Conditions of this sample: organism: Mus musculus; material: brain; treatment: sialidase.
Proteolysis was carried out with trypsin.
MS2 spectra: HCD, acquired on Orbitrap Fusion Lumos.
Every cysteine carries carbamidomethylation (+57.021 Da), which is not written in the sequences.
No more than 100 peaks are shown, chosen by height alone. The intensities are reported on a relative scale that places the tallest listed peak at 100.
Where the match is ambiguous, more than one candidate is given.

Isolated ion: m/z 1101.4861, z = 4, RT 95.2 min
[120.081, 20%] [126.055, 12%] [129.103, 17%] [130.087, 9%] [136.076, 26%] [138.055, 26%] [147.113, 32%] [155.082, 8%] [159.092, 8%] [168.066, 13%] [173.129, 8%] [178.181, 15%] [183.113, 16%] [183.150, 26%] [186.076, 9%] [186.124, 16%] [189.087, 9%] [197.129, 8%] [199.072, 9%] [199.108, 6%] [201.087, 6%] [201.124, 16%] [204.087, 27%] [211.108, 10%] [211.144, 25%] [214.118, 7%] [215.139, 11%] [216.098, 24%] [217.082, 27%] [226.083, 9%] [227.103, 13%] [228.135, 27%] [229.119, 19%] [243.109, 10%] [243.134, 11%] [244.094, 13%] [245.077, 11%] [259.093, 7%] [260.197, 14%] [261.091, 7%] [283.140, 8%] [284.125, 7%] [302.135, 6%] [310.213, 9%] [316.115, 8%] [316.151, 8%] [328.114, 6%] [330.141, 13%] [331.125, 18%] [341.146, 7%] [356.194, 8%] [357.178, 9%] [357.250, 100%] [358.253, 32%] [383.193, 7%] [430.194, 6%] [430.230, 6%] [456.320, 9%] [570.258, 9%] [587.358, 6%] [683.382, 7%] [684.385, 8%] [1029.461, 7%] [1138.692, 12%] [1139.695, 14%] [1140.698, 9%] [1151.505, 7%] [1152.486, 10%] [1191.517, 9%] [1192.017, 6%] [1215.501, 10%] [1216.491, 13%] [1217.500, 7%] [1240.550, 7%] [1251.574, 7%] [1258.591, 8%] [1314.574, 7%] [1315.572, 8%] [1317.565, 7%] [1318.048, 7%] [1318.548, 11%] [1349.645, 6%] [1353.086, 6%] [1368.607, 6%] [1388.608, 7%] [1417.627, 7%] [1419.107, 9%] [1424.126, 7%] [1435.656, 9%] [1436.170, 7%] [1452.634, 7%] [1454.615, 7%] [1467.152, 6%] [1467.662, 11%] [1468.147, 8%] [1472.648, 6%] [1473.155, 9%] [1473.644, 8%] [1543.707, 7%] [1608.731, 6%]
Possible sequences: {"SQNVSMESEVYDTPENIVHGSGSQ[Deamidated]LFDHVAECLGDFM[Oxidation]EK": "weak", "SQ[Deamidated]NVSMESEVYDTPENIVHGSGSQLFDHVAECLGDFM[Oxidation]EK": "very weak", "SQN[Deamidated]VSMESEVYDTPENIVHGSGSQLFDHVAECLGDFM[Oxidation]EK": "very weak"}
The doubt is over which residue is modified.
Measured neutral mass: 4401.915 Da
Peak identities under the best match: immonium F = 120.081 | y1-H2O = 129.103 | y1-NH3 = 130.087 | immonium Y = 136.076 | y1 = 147.113 | b2-NH3 = 199.072 | b2 = 216.098 | b3 = 330.141 | y4 = 570.258 | y10-CH4SO = 1151.505 | y10 = 1215.501 | y22++ = 1240.550 | y11 = 1314.574 | y11 isotope = 1315.572 | y26++ = 1467.152 | y26++ isotope = 1467.662